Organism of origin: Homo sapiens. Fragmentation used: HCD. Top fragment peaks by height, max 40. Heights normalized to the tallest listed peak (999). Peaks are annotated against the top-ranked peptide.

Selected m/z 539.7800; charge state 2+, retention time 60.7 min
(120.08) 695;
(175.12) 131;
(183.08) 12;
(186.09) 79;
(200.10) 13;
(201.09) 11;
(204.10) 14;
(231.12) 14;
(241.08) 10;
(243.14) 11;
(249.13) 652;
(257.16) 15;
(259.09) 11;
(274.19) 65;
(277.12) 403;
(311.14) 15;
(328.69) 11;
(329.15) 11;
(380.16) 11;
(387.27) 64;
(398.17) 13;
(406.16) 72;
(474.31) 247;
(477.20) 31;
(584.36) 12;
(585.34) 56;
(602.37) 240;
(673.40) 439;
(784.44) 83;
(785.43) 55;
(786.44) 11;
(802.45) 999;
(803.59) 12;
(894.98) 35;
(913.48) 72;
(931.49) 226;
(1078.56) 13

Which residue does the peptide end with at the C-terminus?
R (arginine).

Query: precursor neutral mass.
Multiplying (m/z − 1.00728) by 2 gives a neutral mass of 1077.545 Da.

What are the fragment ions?
175.12 -> y1; 274.19 -> y2; 387.27 -> y3; 474.31 -> y4; 602.37 -> y5; 673.40 -> y6; 802.45 -> y7; 931.49 -> y8; 277.12 -> b2; 406.16 -> b3; 477.20 -> b4; 257.16 -> y2-NH3; 584.36 -> y5-H2O; 585.34 -> y5-NH3; 328.69 -> y6-NH3 2+; 784.44 -> y7-H2O; 785.43 -> y7-NH3; 913.48 -> y8-H2O; 249.13 -> a2; 1078.56 -> precursor; 183.08 -> internal-EA-H2O; 200.10 -> internal-AQ; 201.09 -> internal-EA; 241.08 -> internal-EE-H2O; 259.09 -> internal-EE; 311.14 -> internal-EAQ-H2O; 329.15 -> internal-EAQ; 120.08 -> immonium F

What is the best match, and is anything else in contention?
1. FEEAQSLVR: 99%

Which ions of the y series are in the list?
y1, y2, y3, y4, y5, y6, y7 and y8.